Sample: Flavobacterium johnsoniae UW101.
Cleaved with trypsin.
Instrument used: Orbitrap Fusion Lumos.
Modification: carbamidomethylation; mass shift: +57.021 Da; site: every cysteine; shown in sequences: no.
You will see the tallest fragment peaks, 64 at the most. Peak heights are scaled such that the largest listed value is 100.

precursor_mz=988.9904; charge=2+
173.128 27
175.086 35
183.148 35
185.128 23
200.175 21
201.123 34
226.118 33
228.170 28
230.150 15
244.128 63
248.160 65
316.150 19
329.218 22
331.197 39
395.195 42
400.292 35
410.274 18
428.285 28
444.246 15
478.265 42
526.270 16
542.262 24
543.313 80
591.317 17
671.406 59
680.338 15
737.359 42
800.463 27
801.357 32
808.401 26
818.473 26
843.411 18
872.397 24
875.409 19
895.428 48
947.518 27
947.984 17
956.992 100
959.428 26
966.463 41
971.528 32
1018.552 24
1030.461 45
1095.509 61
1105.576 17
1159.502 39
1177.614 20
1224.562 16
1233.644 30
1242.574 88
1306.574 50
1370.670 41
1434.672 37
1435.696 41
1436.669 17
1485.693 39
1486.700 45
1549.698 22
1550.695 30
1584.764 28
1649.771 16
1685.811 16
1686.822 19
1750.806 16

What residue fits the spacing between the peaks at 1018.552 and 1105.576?
Difference 87.024, in line with serine (S) (residue mass 87.032).

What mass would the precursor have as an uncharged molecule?
From (m/z − 1.00728) × 2 we get 1975.966 Da.

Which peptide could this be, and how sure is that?
KVTVDKFEASAGW[+15.9949]FM[+15.9949]TK
Conf.: fairly confident, 90%

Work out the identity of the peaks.
173.13 is int(VT-28), 200.18 is a2, 201.12 is int(VT), 228.17 is b2, 230.15 is y2-18, 244.13 is int(DK), 248.16 is y2, 316.15 is int(TVD), 329.22 is b3, 331.20 is y3-64, 395.20 is y3, 400.29 is a4, 410.27 is b4-18, 428.29 is b4, 444.25 is int(TVDK), 478.27 is y4-64, 542.26 is y4, 543.31 is b5, 671.41 is b6, 680.34 is y5-64, 737.36 is y6-64, 800.46 is b7-18, 801.36 is y6, 808.40 is y7-64, 818.47 is b7, 843.41 is y15-64^2+, 872.40 is y7, 875.41 is y15^2+, 895.43 is y8-64, 947.52 is b8, 956.99 is precursor-64^2+, 959.43 is y8, 966.46 is y9-64, 1018.55 is b9, 1030.46 is y9, 1095.51 is y10-64, 1105.58 is b10, 1159.50 is y10, 1233.64 is b12, 1242.57 is y11-64, 1306.57 is y11, 1370.67 is y12-64, 1434.67 is y12, 1485.69 is y13-64, 1486.70 is y13-64 isotope, 1549.70 is y13, 1550.70 is y13 isotope, 1584.76 is y14-64, 1685.81 is y15-64, 1686.82 is y15-64 isotope

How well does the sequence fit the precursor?
A theoretical m/z of 988.9930 puts the error at -2.6 ppm.